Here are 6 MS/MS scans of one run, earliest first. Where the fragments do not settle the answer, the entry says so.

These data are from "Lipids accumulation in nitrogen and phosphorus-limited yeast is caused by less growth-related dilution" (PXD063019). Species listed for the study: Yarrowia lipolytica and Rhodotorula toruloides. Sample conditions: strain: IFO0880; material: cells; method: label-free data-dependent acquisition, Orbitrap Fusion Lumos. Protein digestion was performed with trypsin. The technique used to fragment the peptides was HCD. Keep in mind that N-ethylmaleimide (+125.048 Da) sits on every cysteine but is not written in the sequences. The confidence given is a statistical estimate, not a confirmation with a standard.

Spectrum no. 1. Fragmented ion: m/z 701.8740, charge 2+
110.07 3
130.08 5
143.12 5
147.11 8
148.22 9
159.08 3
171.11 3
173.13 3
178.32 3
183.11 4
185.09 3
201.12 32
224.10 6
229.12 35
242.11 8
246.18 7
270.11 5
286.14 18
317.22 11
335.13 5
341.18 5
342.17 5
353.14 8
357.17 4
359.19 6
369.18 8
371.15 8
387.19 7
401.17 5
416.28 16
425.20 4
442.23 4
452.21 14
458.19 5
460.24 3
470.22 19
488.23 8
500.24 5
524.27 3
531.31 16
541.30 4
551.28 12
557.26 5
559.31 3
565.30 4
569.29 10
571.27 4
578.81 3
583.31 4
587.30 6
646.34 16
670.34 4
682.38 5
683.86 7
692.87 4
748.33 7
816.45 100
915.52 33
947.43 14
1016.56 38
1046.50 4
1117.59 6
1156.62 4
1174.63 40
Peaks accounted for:
* 130.08 = y1-17
* 143.12 = int LG-28
* 147.11 = y1
* 159.08 = int GT
* 171.11 = int LG
* 201.12 = a2
* 229.12 = b2
* 246.18 = y2
* 286.14 = b3
* 317.22 = y3
* 359.19 = a4
* 369.18 = b4-18
* 387.19 = b4
* 401.17 = int LGDD
* 416.28 = y4
* 460.24 = a5
* 470.22 = b5-18
* 488.23 = b5
* 531.31 = y5
* 559.31 = y11^2
* 569.29 = b6-18
* 578.81 = y12-18^2
* 587.30 = b6
* 646.34 = y6
* 682.38 = b7-18
* 692.87 = prec-18^2
* 816.45 = y8
* 915.52 = y9
* 1016.56 = y10
* 1117.59 = y11
* 1156.62 = y12-18
* 1174.63 = y12
What it could be:
- VEGTTVLGDDVAVK - firm, 99%
Precursor error: -1.2 ppm; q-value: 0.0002; Organism: Rhodotorula toruloides; Precursor neutral mass: 1401.733 Da

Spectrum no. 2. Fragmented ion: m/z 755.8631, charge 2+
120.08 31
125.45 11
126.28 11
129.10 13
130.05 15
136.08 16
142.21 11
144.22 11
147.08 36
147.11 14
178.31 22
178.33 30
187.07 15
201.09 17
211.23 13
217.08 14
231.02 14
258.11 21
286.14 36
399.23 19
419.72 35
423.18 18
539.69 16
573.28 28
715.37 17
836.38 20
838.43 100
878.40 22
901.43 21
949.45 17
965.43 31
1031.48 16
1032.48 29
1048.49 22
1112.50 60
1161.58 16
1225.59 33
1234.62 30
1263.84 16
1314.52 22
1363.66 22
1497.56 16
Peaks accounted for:
* 120.08 = immonium F
* 187.07 = b2
* 286.14 = b3
* 399.23 = b4
* 836.38 = y8
* 901.43 = y9-64
* 965.43 = y9
* 1112.50 = y10
* 1161.58 = y11-64
* 1225.59 = y11
What it could be:
- DAVLFEDAM[Oxidation]ASVAR - good, 90%
Precursor error: -1.1 ppm; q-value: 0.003; Precursor neutral mass: 1509.712 Da

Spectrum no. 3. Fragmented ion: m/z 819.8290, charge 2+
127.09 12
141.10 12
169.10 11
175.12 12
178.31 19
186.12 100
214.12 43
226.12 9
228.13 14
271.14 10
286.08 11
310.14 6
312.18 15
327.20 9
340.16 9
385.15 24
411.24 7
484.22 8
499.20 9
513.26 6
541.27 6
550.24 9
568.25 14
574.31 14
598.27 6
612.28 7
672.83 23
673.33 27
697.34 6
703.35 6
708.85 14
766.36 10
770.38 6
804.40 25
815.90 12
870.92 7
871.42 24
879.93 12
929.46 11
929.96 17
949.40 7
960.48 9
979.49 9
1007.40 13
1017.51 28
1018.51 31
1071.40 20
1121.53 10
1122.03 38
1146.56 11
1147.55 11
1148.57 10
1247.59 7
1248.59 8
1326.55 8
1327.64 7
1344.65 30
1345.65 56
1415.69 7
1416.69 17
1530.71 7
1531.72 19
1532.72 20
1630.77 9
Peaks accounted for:
* 127.09 = a2
* 226.12 = b3
* 550.24 = b7-18
* 568.25 = b7
* 949.40 = b12-18
* 1071.40 = y12
* 1326.55 = b17
What it could be:
- GPAPGGMPGGGMGGMGGM[Oxidation]F - speculative, 30%
- GPAPGGMPGGGMGGM[Oxidation]GGMF - speculative, 20%
- GPAPGGMPGGGM[Oxidation]GGMGGMF - speculative, 5%
The site of the modification is ambiguous.
Precursor neutral mass: 1637.643 Da
Probably co-isolated: NVGCVVQVDAPTEGGVTEYVHR, 3+, precursor 818.73. Ions: y1 175.12, b2 214.12, b3 271.14, y2 312.18, y3 411.24, b4 499.20, y4 574.31, b5 598.27, b6 697.34, y5 703.35, y6 804.40, y9 1017.51, y10 1146.56, y12 1344.65, y13 1415.69

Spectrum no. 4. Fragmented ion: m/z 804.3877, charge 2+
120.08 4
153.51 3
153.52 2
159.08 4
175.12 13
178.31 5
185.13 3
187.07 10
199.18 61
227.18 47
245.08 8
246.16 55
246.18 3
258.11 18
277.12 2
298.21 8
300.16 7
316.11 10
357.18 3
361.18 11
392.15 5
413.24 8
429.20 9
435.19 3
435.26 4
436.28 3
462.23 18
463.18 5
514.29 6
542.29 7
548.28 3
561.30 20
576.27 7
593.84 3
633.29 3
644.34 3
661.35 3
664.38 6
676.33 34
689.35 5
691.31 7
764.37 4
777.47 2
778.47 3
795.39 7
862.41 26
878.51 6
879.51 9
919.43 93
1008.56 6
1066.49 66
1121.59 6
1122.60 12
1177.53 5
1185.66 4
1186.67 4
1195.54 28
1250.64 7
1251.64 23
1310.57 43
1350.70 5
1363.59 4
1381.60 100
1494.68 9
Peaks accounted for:
* 120.08 = immonium F
* 159.08 = int AD-28
* 175.12 = y1
* 185.13 = int LA
* 187.07 = int AD
* 199.18 = a2
* 227.18 = b2
* 245.08 = int DE
* 246.16 = y2
* 277.12 = int EF
* 298.21 = b3
* 300.16 = int LAD
* 316.11 = int ADE
* 361.18 = y3
* 392.15 = int DEF
* 413.24 = b4
* 429.20 = int LADE
* 462.23 = y4
* 463.18 = int ADEF
* 514.29 = a5
* 542.29 = b5
* 561.30 = y5
* 661.35 = a6
* 676.33 = y6
* 689.35 = b6
* 691.31 = y12^2
* 795.39 = prec-18^2
* 862.41 = y7
* 919.43 = y8
* 1066.49 = y9
* 1177.53 = y10-18
* 1195.54 = y10
* 1310.57 = y11
* 1363.59 = y12-18
* 1381.60 = y12
* 1494.68 = y13
What it could be:
- ILADEFGWDVTDAR - firm, 99%
Precursor error: -1.2 ppm; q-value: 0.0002; Precursor neutral mass: 1606.761 Da

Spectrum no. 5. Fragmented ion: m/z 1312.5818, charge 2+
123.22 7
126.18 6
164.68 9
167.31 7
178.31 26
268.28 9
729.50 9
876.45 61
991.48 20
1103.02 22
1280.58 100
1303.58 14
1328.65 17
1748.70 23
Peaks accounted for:
* 876.45 = y8
* 991.48 = y9
* 1103.02 = y20^2
* 1280.58 = prec-64^2
* 1303.58 = prec-18^2
* 1328.65 = y12
* 1748.70 = b15
What it could be:
- [Acetyl]-M[Oxidation]DDLFGTQDSQHTVDPASDFLAR - tentative, 60%
Precursor neutral mass: 2623.149 Da

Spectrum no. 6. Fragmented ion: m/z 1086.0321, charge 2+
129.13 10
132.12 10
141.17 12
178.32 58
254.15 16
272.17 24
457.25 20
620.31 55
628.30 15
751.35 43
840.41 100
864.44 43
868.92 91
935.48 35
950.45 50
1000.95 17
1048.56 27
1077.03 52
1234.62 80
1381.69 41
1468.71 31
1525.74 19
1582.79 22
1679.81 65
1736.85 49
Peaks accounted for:
* 254.15 = b3-18
* 272.17 = y2
* 457.25 = y4
* 620.31 = y5
* 751.35 = y6
* 840.41 = y16^2
* 864.44 = y7
* 868.92 = y17^2
* 935.48 = y8
* 950.45 = y18^2
* 1048.56 = y9
* 1077.03 = prec-18^2
* 1234.62 = y11
* 1381.69 = y12
* 1468.71 = y13
* 1525.74 = y14
* 1679.81 = y16
* 1736.85 = y17
What it could be:
- VATYGPGGSFGELALMYNAPR - firm, 99%
Precursor error: -1.0 ppm; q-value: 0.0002; Precursor neutral mass: 2170.050 Da